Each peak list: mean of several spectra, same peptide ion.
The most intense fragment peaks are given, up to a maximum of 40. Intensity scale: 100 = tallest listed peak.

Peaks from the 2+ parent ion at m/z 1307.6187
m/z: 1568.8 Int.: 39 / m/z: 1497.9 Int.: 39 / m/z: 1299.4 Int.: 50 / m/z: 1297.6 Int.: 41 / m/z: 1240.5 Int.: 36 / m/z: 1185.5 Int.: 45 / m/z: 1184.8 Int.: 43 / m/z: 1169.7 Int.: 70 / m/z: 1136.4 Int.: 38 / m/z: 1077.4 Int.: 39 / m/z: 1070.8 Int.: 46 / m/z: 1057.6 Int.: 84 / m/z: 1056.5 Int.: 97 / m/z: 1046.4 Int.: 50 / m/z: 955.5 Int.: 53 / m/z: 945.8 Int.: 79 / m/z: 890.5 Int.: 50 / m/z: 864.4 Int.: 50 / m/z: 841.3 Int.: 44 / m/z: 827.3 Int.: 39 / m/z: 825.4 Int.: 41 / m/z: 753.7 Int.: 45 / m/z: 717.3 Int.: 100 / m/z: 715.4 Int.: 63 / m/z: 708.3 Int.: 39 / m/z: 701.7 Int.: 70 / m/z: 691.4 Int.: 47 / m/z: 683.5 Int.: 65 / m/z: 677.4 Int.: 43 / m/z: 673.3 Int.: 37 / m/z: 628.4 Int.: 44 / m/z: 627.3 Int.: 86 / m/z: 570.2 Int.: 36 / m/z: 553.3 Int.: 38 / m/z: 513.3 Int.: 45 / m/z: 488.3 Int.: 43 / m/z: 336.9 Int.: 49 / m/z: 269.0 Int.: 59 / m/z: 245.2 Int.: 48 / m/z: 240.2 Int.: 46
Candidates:
1. DAN[+0.9840]GINSNATSASLQLTQSIFDMSK [75%]
2. DANGIN[+0.9840]SNATSASLQLTQSIFDMSK [10%]
Protein match: Outer membrane protein TolC (tolC, P02930) | Protein positions: 78-102 | Taxon: Escherichia coli
Fragment assignments (top candidate): y5 (627.3); y8 (955.5); y9 (1056.5); y10 (1169.7); y11 (1297.6); y13 (1497.9); y14 (1568.8); b7 (673.3); b11 (1046.4); b9-NH3 (841.3); y5 isotope (628.4)

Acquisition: Species: Escherichia coli. Fragmentation | HCD. Fragment masses are of low resolution, good to about 0.5 m/z.